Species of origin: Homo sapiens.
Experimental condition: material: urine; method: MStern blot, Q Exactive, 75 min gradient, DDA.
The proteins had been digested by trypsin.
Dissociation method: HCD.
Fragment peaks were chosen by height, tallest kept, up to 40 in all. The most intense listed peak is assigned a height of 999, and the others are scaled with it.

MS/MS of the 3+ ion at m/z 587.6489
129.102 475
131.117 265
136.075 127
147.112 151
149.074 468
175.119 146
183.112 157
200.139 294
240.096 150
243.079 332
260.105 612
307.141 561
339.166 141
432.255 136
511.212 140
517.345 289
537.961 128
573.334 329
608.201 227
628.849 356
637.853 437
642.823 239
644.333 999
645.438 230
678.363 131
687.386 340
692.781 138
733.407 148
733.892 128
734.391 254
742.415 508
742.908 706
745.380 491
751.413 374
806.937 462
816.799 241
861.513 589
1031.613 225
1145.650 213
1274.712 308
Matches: {"MQQVENGLSEKTLRK": "secure"}
PTMs: none
Error: -0.1 ppm
Intensity explained: 57%
Bond coverage: 9 of 14
Protein: Plasma serine protease inhibitor (SERPINA5, P05154)
Species: Homo sapiens
Order taken from the database: M1-Q2, G7-L8, S9-E10, T12-R14
Interpreted peaks: 147.112 -> y1; 517.345 -> y4; 645.438 -> y5; 861.513 -> y7; 1031.613 -> y9; 1145.650 -> y10; 573.334 -> y10²⁺; 1274.712 -> y11; 637.853 -> y11²⁺; 687.386 -> y12²⁺; 751.413 -> y13²⁺; 260.105 -> b2; 129.102 -> y1-H2O; 200.139 -> y3-NH3²⁺; 628.849 -> y11-H2O²⁺; 742.415 -> y13-H2O²⁺; 742.908 -> y13-NH3²⁺; 806.937 -> y14-NH3²⁺; 243.079 -> b2-NH3